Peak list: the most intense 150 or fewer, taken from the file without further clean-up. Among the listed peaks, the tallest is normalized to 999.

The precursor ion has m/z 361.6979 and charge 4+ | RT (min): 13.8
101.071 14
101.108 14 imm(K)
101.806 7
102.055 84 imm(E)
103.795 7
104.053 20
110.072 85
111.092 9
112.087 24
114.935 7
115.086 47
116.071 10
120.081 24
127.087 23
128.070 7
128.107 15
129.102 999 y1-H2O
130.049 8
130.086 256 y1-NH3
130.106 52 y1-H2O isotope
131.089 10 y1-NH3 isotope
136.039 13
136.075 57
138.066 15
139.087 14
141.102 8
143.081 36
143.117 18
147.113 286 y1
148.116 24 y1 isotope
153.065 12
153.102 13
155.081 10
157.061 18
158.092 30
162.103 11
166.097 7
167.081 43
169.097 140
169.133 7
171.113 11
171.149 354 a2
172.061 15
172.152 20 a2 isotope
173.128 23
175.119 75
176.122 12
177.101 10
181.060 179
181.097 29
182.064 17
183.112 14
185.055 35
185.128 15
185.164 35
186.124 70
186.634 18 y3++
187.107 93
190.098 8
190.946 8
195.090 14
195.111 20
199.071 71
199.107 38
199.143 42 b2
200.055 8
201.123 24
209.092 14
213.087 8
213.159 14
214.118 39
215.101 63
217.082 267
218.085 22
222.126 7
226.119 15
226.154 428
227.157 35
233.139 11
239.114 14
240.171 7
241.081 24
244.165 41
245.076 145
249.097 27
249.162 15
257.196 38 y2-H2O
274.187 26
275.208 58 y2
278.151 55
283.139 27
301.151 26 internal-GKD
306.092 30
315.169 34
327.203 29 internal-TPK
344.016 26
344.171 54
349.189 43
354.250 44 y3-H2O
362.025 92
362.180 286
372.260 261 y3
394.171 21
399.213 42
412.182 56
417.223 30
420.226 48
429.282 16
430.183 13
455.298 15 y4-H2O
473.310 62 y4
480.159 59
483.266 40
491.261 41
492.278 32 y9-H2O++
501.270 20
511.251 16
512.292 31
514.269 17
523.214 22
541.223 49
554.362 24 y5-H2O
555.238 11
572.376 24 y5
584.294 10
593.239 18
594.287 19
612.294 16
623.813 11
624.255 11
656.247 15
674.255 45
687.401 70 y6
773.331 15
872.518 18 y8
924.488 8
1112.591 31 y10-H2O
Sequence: VVDEEGKDVTPKK (high, 99%)
Molecular formula: C62H106N16O23
Explained intensity: 41%
Bond coverage: 8 of 12
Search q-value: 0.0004
Source protein: UPF0291 protein BG04_1008 (BG04_1008, A0A0B6A6L6)
Organism: Priestia megaterium
Neutral mass: 1442.762 Da
Stretches of unproven order: D3-E5, G6-K7

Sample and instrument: The sample under study is from Priestia megaterium NBRC 15308 = ATCC 14581. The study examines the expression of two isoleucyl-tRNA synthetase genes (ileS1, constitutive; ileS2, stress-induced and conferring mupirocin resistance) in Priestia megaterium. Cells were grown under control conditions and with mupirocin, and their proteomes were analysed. Conditions of this sample: strain: NBRC 15308 (ATCC 14581). The enzyme used for digestion was trypsin. For these measurements the instrument was Q Exactive.